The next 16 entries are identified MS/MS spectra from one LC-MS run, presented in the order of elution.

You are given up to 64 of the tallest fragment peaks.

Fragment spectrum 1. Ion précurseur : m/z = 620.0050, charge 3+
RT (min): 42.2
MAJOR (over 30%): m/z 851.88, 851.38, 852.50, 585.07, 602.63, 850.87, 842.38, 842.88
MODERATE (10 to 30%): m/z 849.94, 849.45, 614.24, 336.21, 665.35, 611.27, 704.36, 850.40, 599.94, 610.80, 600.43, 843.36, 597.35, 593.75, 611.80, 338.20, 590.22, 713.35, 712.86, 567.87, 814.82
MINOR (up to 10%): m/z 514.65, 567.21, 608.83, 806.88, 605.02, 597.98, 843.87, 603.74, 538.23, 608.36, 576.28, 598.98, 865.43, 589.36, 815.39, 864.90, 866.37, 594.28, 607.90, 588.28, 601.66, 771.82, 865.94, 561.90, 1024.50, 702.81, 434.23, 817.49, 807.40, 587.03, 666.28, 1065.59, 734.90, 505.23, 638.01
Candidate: [+304.2071]-EAAGALGYRPNHAAR 90%
Elemental formula: C74[13C]7H129N25[15N]2O23; Error: +0.1 ppm; Share of listed intensity explained: 14%; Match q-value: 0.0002; Source protein: Ribose operon repressor (KY5_7879c, A0A291QMZ3); Organism: Streptomyces formicae; Measured neutral mass: 1856.993 Da
Assigned peaks:
b1 434.23
b2 505.23
b3 576.28
b9++ 597.35
p-H2O+++ 614.24
y6 665.35
y6 isotope 666.28
b11++ 702.81
b5 704.36
y14++ 713.35
b13++ 806.88
b6 817.49
b14++ 842.38

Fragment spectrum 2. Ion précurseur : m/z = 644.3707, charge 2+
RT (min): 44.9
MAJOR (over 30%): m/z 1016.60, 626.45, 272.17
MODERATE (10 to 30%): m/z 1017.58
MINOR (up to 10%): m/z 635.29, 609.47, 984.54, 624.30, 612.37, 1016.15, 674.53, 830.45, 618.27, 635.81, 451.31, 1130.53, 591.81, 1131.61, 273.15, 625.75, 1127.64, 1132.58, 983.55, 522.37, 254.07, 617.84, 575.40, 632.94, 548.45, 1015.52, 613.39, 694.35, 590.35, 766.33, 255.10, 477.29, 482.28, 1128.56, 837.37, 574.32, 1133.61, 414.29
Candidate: [+304.2071]-AQAVGVADPR 90%
Elemental formula: C49[13C]7H95N15[15N]2O17; Error: +0.1 ppm; Share of listed intensity explained: 58%; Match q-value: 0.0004; Source protein: Anthranilate phosphoribosyltransferase (trpD, A0A291Q5S6); Organism: Streptomyces formicae; Measured neutral mass: 1286.727 Da
Assigned peaks:
y2 272.17
p-H2O++ 635.29
b4 674.53
b6 830.45
b8 1016.60
b8 isotope 1017.58

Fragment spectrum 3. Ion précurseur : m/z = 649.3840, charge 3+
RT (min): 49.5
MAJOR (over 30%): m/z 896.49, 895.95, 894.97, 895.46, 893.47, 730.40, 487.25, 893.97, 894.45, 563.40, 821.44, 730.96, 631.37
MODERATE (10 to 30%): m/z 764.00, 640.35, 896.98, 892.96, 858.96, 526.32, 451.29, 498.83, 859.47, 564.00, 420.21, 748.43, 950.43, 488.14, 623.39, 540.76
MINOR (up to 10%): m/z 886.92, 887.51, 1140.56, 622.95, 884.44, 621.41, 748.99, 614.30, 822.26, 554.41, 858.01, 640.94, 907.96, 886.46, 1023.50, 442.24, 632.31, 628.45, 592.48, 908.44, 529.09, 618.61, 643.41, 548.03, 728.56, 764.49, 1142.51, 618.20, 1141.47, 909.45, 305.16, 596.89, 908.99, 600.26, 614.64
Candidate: [+304.2071]-DASQDEIK[+304.2071]K[+304.2071] 90%
Elemental formula: C66[13C]21H147N15[15N]6O27; Error: -0.0 ppm; Share of listed intensity explained: 15%; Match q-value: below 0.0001; Source protein: Chaperone protein DnaJ (dnaJ, A0ABY3WR11); Organism: Streptomyces formicae; Measured neutral mass: 1945.130 Da
Assigned peaks:
b1 420.21
y2++ 442.24
y1 451.29
y3++ 498.83
y4++ 563.40
y7++ 728.56
b8++ 748.43
y8++ 764.00
b5 821.44
b5 isotope 822.26
b6 950.43

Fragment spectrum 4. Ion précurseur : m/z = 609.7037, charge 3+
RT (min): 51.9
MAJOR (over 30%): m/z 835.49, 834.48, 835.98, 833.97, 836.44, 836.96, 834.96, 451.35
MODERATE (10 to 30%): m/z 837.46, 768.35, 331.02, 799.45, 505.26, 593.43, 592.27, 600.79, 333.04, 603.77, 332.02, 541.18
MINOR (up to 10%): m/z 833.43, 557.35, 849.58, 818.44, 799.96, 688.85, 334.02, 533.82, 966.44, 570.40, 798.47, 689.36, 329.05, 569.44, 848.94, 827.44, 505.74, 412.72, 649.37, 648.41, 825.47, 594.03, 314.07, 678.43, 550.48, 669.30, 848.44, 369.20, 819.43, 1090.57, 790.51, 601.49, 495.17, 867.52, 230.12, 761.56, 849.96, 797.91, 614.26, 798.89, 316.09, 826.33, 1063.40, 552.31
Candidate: [+304.2071]-K[+304.2071]SGQGFYK[+304.2071] 90%
Elemental formula: C66[13C]21H138N14[15N]6O21; Error: +1.1 ppm; Share of listed intensity explained: 10%; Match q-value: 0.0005; Source protein: 3-hydroxybutyryl-CoA dehydrogenase, 3-hydroxyacyl-CoA dehydrogenase (KY5_5502, A0A291QFE2); Organism: Streptomyces formicae; Measured neutral mass: 1826.089 Da
Assigned peaks:
y1 451.35
b4++ 505.26
b5++ 533.82
p-H2O+++ 603.77
y2 614.26
b7++ 688.85
y3 761.56
y4 818.44
y4 isotope 819.43
y7 1090.57

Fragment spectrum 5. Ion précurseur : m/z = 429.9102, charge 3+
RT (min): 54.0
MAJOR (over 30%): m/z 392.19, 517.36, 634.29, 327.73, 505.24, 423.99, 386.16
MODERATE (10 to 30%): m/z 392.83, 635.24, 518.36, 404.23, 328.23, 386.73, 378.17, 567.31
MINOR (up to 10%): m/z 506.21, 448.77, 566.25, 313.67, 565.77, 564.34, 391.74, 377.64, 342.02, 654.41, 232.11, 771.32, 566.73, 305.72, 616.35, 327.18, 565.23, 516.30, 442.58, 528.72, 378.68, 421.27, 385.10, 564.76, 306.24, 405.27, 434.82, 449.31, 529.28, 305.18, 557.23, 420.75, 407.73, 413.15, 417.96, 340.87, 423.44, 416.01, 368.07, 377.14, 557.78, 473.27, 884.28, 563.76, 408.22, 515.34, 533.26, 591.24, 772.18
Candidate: [+304.2071]-VLHEIC[+57.0215]GR 99%
Elemental formula: C49[13C]7H95N15[15N]2O15S; Error: -0.2 ppm; Share of listed intensity explained: 74%; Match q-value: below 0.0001; Source protein: Bifunctional protein GlmU (glmU, A0A291Q9N7); Organism: Streptomyces formicae; Measured neutral mass: 1286.709 Da
Assigned peaks:
y2 232.11
b3++ 327.73
y6++ 386.16
y3 392.19
b1 404.23
b1 isotope 405.27
p-H2O+++ 423.99
b5++ 448.77
y4 505.24
y4 isotope 506.21
b2 517.36
b2 isotope 518.36
b6++ 528.72
y5 634.29
y5 isotope 635.24
b3 654.41
y6 771.32
y6 isotope 772.18

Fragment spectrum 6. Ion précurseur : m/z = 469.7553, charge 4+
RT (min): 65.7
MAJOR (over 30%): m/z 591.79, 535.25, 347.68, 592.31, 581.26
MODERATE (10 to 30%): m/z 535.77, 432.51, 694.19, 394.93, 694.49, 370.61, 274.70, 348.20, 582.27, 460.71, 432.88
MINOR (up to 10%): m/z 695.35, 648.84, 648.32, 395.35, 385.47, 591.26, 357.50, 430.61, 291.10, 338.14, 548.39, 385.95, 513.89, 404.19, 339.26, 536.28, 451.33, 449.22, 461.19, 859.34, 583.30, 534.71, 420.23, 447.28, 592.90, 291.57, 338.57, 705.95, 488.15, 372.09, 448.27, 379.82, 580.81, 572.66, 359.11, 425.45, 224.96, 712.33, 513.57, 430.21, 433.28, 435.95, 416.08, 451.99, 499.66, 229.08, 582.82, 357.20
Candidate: [+304.2071]-HRGDIDAILDQYR 99%
Elemental formula: C75[13C]7H131N23[15N]2O25; Error: -0.1 ppm; Share of listed intensity explained: 51%; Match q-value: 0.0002; Source protein: Lysine--tRNA ligase (lysS, A0A291QD73); Organism: Streptomyces formicae; Measured neutral mass: 1874.992 Da
Assigned peaks:
y2 338.14
y5++ 347.68
y6++ 404.19
b9+++ 432.88
y3-NH3 449.22
b7++ 535.25
y4 581.26
y4 isotope 582.27
b8++ 591.79
b9++ 648.32
y5 694.19
b10++ 705.95

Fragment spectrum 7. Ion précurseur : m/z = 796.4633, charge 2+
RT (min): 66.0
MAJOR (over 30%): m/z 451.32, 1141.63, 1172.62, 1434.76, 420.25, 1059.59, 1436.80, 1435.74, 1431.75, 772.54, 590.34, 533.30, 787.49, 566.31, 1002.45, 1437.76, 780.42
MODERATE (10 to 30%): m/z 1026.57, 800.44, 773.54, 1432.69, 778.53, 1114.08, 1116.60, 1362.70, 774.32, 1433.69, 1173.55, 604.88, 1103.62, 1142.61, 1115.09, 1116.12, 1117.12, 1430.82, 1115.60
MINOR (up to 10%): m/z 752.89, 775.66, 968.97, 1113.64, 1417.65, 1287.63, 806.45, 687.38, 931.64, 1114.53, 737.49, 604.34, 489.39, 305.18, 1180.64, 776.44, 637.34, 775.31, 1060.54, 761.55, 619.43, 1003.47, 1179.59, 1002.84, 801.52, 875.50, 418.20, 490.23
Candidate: [+304.2071]-DLGPLPEDK[+304.2071] 99%
Elemental formula: C59[13C]14H120N12[15N]4O22; Error: +0.4 ppm; Share of listed intensity explained: 50%; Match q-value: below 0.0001; Source protein: Cytochrome bc1 complex Rieske iron-sulfur subunit (KY5_2134c, A0A291Q6B9); Organism: Streptomyces formicae; Measured neutral mass: 1590.912 Da
Assigned peaks:
b1 420.25
y1 451.32
b2 533.30
y2 566.31
b3 590.34
b4 687.38
p-H2O++ 787.49
b5 800.44
b5 isotope 801.52
y6 1002.45
b7 1026.57
y7 1059.59
y7 isotope 1060.54
a8 1113.64
b8 1141.63
b8 isotope 1142.61
y8 1172.62
y8 isotope 1173.55

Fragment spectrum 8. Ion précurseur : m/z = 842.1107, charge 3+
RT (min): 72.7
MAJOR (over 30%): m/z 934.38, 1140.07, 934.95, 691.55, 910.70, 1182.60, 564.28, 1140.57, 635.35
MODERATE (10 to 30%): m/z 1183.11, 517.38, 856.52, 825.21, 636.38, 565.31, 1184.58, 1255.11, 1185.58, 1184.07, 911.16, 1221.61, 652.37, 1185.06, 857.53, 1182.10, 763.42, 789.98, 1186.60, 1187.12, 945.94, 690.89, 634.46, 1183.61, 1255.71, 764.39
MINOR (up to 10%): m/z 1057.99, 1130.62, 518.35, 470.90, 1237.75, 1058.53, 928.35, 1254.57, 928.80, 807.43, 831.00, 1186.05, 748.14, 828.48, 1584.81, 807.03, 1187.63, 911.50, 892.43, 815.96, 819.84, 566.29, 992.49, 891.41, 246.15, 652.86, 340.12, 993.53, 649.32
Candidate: [+304.2071]-LTDTAQTADTFDK[+304.2071]FDAR 90%
Elemental formula: C98[13C]14H176N24[15N]4O37; Error: +0.0 ppm; Share of listed intensity explained: 24%; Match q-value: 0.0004; Source protein: N-acetyltransferase domain-containing protein (KY5_0299c, A0A291Q1D5); Organism: Streptomyces formicae; Measured neutral mass: 2523.310 Da
Assigned peaks:
y2 246.15
y5++ 470.90
b3 634.46
y8++ 652.37
b6 934.38
y14++ 945.94
b15++ 1140.07
y7-H2O 1184.58
b9 1221.61
b12 1584.81

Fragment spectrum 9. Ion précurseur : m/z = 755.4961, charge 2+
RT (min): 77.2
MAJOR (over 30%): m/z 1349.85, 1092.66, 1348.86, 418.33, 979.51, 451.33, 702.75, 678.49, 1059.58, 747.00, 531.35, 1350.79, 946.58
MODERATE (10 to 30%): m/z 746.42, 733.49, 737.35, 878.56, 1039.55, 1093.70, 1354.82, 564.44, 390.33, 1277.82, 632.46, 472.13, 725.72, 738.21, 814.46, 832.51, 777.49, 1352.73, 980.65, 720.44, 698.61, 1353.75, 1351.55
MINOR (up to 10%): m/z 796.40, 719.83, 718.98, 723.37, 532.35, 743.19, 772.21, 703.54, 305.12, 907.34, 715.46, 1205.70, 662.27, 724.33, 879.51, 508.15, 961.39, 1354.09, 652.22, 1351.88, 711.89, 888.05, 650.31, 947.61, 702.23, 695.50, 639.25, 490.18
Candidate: [+304.2071]-IITTVNLK[+304.2071] 99%
Elemental formula: C57[13C]14H126N12[15N]4O18; Error: -0.7 ppm; Share of listed intensity explained: 49%; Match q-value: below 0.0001; Source protein: Methionine ABC transporter ATP-binding protein (KY5_0644, A0A291Q248); Organism: Streptomyces formicae; Measured neutral mass: 1508.978 Da
Assigned peaks:
a1 390.33
b1 418.33
y1 451.33
y6++ 490.18
b2 531.35
b2 isotope 532.35
y2 564.44
b3 632.46
y3 678.49
b4-H2O 715.46
b4 733.49
p-H2O++ 746.42
y4 777.49
b5-H2O 814.46
b5 832.51
y5 878.56
y5 isotope 879.51
b6 946.58
b6 isotope 947.61
y6 979.51
y6 isotope 980.65
b7 1059.58
y7 1092.66
y7 isotope 1093.70

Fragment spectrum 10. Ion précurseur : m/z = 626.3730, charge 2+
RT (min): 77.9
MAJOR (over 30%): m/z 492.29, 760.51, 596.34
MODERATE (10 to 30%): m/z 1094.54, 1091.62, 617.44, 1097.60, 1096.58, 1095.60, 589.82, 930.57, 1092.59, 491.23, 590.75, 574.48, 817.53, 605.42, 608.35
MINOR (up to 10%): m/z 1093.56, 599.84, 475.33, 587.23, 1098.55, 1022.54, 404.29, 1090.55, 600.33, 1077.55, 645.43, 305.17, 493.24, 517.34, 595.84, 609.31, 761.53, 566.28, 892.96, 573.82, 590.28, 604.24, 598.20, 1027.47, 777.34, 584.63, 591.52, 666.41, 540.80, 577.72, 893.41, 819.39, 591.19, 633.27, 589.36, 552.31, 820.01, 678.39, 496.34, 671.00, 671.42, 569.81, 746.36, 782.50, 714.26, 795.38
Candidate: [+304.2071]-GLVADGIFR 99%
Elemental formula: C51[13C]7H95N13[15N]2O15; Error: +0.5 ppm; Share of listed intensity explained: 42%; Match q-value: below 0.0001; Source protein: Transcriptional regulator, GntR family (KY5_4279, A0A291QCS3); Organism: Streptomyces formicae; Measured neutral mass: 1250.731 Da
Assigned peaks:
y2-NH3 305.17
b2 475.33
y4 492.29
y4 isotope 493.24
b3 574.48
y5-H2O 589.36
y5-NH3 590.28
p-H2O++ 617.44
b4 645.43
y6 678.39
b5 760.51
b5 isotope 761.53
b6 817.53
b7 930.57
b8 1077.55

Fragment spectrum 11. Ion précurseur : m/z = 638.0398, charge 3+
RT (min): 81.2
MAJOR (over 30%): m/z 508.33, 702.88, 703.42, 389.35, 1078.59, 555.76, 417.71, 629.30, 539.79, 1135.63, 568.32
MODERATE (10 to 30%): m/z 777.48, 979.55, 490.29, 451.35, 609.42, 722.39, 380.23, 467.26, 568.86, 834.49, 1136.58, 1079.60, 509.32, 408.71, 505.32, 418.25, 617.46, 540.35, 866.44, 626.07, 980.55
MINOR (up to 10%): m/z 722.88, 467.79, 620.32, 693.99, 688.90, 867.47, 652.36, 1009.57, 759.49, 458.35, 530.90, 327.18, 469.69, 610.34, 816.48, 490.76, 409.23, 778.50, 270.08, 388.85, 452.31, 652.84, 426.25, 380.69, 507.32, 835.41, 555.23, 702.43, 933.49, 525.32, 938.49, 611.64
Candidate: [+304.2071]-FEDGLIVGPATGK[+304.2071] 99%
Elemental formula: C75[13C]14H144N16[15N]4O25; Error: +0.7 ppm; Share of listed intensity explained: 66%; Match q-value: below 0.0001; Source protein: Chaperone protein ClpB (clpB, A0A291QCB4); Organism: Streptomyces formicae; Measured neutral mass: 1911.098 Da
Assigned peaks:
y5++ 389.35
y6-H2O++ 408.71
y6++ 417.71
y1 451.35
b1 452.31
y7-H2O++ 458.35
y7++ 467.26
b6++ or y2-H2O 490.29
y2 508.33
y2 isotope 509.32
b7-H2O++ 530.90
b7++ 539.79
b8++ 568.32
y3 609.42
y3 isotope 610.34
b10++ 652.36
b11-H2O++ 693.99
b11++ 702.88
y5-H2O 759.49
y5 777.48
y5 isotope 778.50
y6-H2O 816.48
y6 834.49
y6 isotope 835.41
b5 866.44
y7 933.49
b6 979.55
b6 isotope 980.55
b7 1078.59
b7 isotope 1079.60
b8 1135.63
b8 isotope 1136.58

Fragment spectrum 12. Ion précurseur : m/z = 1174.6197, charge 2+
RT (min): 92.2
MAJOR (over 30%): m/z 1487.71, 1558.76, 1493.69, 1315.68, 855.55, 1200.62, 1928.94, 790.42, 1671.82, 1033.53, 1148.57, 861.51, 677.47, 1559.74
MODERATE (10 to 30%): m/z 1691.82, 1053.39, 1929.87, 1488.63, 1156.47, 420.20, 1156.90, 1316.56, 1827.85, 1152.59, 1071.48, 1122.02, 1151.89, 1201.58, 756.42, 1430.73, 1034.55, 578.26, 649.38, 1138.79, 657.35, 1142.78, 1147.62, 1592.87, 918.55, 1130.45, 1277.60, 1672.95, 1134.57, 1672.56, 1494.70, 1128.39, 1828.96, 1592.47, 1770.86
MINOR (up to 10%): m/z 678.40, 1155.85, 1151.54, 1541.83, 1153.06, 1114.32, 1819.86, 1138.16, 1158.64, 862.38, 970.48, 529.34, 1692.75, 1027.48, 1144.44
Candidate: [+304.2071]-DTGVLAGDDETDVVQQLLR 99%
Elemental formula: C93[13C]7H167N25[15N]2O37; Error: +2.4 ppm; Share of listed intensity explained: 80%; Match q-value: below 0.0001; Source protein: NACHT domain-containing protein (KY5_1573, A0A291Q4E5); Organism: Streptomyces formicae; Measured neutral mass: 2347.225 Da
Assigned peaks:
b1 420.20
y4 529.34
b3 578.26
a4 649.38
y5 657.35
b4 677.47
b4 isotope 678.40
y6 756.42
b5 790.42
y7 855.55
b6 861.51
b6 isotope 862.38
b7 918.55
y8 970.48
b8 1033.53
b8 isotope 1034.55
y9 1071.48
b9 1148.57
y10 1200.62
y10 isotope 1201.58
b10 1277.60
y11 1315.68
y11 isotope 1316.56
y12 1430.73
y13 1487.71
y13 isotope 1488.63
b12 1493.69
b12 isotope 1494.70
y14 1558.76
y14 isotope 1559.74
b13 1592.87
y15 1671.82
b14 1691.82
b14 isotope 1692.75
y16 1770.86
b15 1819.86
y17 1827.85
y17 isotope 1828.96
y18 1928.94

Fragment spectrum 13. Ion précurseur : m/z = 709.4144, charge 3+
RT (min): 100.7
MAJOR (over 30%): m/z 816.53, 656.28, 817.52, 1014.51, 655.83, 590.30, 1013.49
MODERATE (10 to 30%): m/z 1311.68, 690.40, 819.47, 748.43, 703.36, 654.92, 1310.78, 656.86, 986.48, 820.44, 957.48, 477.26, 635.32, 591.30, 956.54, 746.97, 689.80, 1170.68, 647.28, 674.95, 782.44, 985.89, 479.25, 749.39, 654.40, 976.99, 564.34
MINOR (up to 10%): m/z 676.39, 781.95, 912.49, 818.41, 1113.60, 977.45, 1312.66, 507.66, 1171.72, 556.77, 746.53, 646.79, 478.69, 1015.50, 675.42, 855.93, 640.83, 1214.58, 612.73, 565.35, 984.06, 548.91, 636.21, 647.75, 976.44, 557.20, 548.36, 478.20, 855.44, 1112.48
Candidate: [+304.2071]-GDILLPTVGHALAFIER 99%
Elemental formula: C92[13C]7H161N23[15N]2O26; Error: -0.3 ppm; Share of listed intensity explained: 65%; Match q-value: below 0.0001; Source protein: Xylose isomerase (xylA, A0A291Q1V4); Organism: Streptomyces formicae; Measured neutral mass: 2125.221 Da
Assigned peaks:
b2 477.26
b2 isotope 478.20
y8++ 479.25
y10++ 556.77
y4 564.34
b3 590.30
b3 isotope 591.30
y5 635.32
y5 isotope 636.21
b10++ 654.40
y12++ 656.28
a4 675.42
b11++ 690.40
b12++ 746.53
y6 748.43
y6 isotope 749.39
b13++ 782.44
b5 816.53
b5 isotope 817.52
y7 819.47
y7 isotope 820.44
b14++ 855.44
b15++ 912.49
y8 956.54
b16++ 976.99
y9 1013.49
b7 1014.51
b7 isotope 1015.50
y10 1112.48
b8 1113.60
b9 1170.68
b9 isotope 1171.72
y12 1310.78

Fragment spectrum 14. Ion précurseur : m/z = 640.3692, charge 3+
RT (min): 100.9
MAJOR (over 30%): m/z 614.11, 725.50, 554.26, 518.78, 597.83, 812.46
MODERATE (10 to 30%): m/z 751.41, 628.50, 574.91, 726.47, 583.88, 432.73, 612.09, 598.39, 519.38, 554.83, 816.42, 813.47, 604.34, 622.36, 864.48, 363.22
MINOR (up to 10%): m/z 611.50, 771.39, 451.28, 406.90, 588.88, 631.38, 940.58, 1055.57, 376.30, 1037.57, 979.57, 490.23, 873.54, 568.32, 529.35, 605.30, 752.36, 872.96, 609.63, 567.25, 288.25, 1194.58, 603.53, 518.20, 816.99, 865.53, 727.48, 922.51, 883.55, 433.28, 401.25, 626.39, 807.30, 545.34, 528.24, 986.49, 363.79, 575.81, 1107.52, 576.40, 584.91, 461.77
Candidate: [+304.2071]-LDAFLDGASPVQILR 99%
Elemental formula: C81[13C]7H144N20[15N]2O25; Error: +0.5 ppm; Share of listed intensity explained: 57%; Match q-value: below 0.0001; Source protein: D-lactate dehydrogenase (cytochrome) (KY5_0520, A0A291Q206); Organism: Streptomyces formicae; Measured neutral mass: 1918.086 Da
Assigned peaks:
y2 288.25
y6++ 363.22
y3 401.25
y7++ 406.90
b5++ 432.73
b7++ 518.78
y10++ 528.24
y4 529.35
b8-H2O++ 545.34
b8++ 554.26
b9-H2O++ 588.88
b9++ 597.83
b3 604.34
b3 isotope 605.30
y5 628.50
y6 725.50
y6 isotope 726.47
b4 or y14++ 751.41
y7 812.46
y7 isotope 813.47
b13++ 816.42
b5 864.48
b14++ 872.96
y8 883.55
y9-H2O 922.51
y9 940.58
b6 979.57
y10-H2O 1037.57
y10 1055.57
b8 1107.52
b9 1194.58

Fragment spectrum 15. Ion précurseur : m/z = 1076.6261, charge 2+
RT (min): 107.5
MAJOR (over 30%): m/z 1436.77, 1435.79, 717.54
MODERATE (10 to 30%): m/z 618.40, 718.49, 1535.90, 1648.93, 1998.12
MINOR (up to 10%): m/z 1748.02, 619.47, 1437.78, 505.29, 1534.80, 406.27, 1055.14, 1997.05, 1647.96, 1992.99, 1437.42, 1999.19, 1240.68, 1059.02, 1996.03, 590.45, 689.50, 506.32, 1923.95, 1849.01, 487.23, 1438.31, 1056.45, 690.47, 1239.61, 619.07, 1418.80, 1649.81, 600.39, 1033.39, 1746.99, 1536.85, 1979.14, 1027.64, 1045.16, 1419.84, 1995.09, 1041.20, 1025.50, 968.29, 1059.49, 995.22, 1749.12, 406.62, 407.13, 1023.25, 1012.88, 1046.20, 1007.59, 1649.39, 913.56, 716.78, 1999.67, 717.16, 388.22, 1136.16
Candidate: [+304.2071]-TVLVPVNTFFATAAAAVR 90%
Elemental formula: C94[13C]7H163N23[15N]2O26; Error: -0.0 ppm; Share of listed intensity explained: 38%; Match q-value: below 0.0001; Source protein: Aminotransferase, DegT family (KY5_6967c, A0A291QKK9); Organism: Streptomyces formicae; Measured neutral mass: 2151.238 Da
Assigned peaks:
b1 406.27
b2 505.29
b2 isotope 506.32
a3 590.45
b3 618.40
a4 689.50
b4 717.54
b4 isotope 718.49
y14 1435.79
y15 1534.80
b13-NH3 1648.93

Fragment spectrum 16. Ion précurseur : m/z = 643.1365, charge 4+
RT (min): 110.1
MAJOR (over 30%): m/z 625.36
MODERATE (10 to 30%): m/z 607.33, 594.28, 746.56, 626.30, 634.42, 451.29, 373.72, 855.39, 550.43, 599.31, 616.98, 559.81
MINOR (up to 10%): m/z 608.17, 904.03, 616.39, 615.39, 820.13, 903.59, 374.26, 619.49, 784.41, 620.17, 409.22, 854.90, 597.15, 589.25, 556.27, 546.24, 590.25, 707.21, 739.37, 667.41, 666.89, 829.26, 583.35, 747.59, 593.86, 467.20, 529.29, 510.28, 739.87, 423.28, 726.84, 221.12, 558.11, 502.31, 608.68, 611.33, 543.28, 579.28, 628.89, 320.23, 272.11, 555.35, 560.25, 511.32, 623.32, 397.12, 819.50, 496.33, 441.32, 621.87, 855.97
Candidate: [+304.2071]-TLLQMGAVLTYAASVPVVK[+304.2071] 90%
Elemental formula: C106[13C]14H203N23[15N]4O31S; Error: -1.6 ppm; Share of listed intensity explained: 16%; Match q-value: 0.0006; Measured neutral mass: 2568.517 Da
Assigned peaks:
y4++ 373.72
y1 451.29
y2 550.43
b9-H2O++ 607.33
y9++ 619.49
y4 746.56
y4 isotope 747.59

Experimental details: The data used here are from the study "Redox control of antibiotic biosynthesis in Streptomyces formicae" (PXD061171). The analysed material came from Streptomyces formicae. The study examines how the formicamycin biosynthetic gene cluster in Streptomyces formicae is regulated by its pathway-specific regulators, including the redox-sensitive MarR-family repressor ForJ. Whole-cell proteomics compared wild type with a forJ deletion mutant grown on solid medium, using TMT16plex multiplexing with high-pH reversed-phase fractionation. Conditions of this sample: material: whole-cell biomass; medium: SFM agar; time: 5 days growth. The digest was prepared with trypsin. Instrument used: Orbitrap Eclipse. Fragmentation used: CID. Fragment m/z values are accurate only to about 0.5.